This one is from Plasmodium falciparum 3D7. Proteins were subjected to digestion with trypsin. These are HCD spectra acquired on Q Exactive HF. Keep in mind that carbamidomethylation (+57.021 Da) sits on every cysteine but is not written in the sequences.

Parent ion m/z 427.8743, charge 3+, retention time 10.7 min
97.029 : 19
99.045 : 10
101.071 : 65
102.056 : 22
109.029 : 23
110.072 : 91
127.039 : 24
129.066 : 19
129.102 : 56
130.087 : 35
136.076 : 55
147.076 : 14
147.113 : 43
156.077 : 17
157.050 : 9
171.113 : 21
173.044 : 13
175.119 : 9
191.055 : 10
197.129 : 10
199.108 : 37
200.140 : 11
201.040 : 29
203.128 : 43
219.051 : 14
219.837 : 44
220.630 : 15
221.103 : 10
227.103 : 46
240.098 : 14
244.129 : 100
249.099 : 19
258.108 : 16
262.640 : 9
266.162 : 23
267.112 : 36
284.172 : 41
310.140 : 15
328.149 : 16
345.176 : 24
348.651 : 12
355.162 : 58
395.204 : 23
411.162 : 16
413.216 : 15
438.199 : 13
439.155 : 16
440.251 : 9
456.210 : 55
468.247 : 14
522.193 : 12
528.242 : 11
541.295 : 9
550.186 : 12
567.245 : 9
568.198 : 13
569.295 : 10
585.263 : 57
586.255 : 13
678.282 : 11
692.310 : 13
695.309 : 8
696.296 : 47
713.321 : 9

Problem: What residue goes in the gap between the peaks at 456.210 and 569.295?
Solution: A difference of 113.085 is observed; it matches leucine or isoleucine (L/I), residue mass 113.084.

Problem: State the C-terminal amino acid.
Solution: K, lysine.

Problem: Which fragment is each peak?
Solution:
ion	m/z
y1 +K	147.113
y2 +H	284.172
y3 +E	413.216
y4 +D	528.242
y5 +G	585.263
y6 +Q	713.321
b2 +TP	199.108
b3 +E	328.149
b4 +Q	456.210
b5 +I	569.295
y1-H2O	129.102
y1-NH3	130.087
y2-H2O	266.162
y3-H2O	395.204
y6-H2O	695.309
y6-NH3	696.296
y6-NH3^2	348.651
b3-H2O	310.140
b4-H2O	438.199
a2	171.113
a5	541.295
internal-PEQ	355.162
internal-GDEH	439.155
internal-PEQI	468.247
imm. Q	101.071
imm. E	102.056
imm. H	110.072

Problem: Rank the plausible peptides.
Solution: TPEQIQGDEHK
Confidence in the match: confident, 99%
Other contenders: none in contention

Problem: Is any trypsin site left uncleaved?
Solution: There are none.